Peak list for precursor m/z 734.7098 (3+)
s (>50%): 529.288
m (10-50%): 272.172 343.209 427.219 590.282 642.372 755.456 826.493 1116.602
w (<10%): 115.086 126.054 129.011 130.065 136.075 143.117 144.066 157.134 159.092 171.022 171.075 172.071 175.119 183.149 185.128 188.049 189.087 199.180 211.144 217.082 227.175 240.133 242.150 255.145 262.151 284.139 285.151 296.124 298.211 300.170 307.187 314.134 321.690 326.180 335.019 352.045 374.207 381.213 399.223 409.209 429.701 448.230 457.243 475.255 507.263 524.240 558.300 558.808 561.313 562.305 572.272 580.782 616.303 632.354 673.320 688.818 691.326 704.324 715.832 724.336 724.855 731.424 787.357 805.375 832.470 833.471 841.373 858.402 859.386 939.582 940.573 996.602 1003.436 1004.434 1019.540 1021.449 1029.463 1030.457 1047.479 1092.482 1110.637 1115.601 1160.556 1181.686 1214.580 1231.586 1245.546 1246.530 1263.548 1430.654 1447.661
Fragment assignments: 175.119 (y(1) +R), 272.172 (y(2) +P), 343.209 (y(3) +A), 529.288 (y(4) +W), 642.372 (y(5) +L), 321.690 (y(5)²⁺), 755.456 (y(6) +L), 826.493 (y(7) +A), 939.582 (y(8) +I), 996.602 (y(9) +G), 1110.637 (y(10) +N), 1181.686 (y(11) +A), 217.082 (b(2) +DT), 314.134 (b(3) +P), 427.219 (b(4) +L), 590.282 (b(5) +Y), 691.326 (b(6) +T), 1021.449 (b(9) +DNT), 1092.482 (b(10) +A), 1263.548 (b(12) +NG), 1447.661 (b(14) +IA), 255.145 (y(2)-NH3), 326.180 (y(3)-NH3), 296.124 (b(3)-H2O), 409.209 (b(4)-H2O), 572.272 (b(5)-H2O), 673.320 (b(6)-H2O), 1003.436 (b(9)-H2O), 1245.546 (b(12)-H2O), 1246.530 (b(12)-NH3), 1430.654 (b(14)-NH3), 189.087 (a(2)), 399.223 (a(4)), 157.134 (int(IA-CO)), 172.071 (int(NG)), 183.149 (int(PL-CO)), 185.128 (int(IA)), 199.180 (int(LL-CO)), 211.144 (int(PL)), 227.175 (int(LL)), 242.150 (int(GIA)), 298.211 (int(IAL)), 300.170 (int(LW)), 374.207 (int(PLY)), 475.255 (int(TPLY)), 704.324 (int(PLYTDN)), 136.075 (Imm-Y), 159.092 (Imm-W)
Ranked matches:
1. DTPLYTDNTANGIALLWAPR (0.99)
Mods: none
Intensity explained: 77%
Source protein: Pre-mRNA-processing-splicing factor 8 (PRPF8, Q6P2Q9)
Taxon: Homo sapiens
Residues whose order the peaks leave open: D1-T2, D7-T9

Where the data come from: In terms of species, the sample is from Homo sapiens. Digestion: trypsin. Ion dissociation was performed by HCD.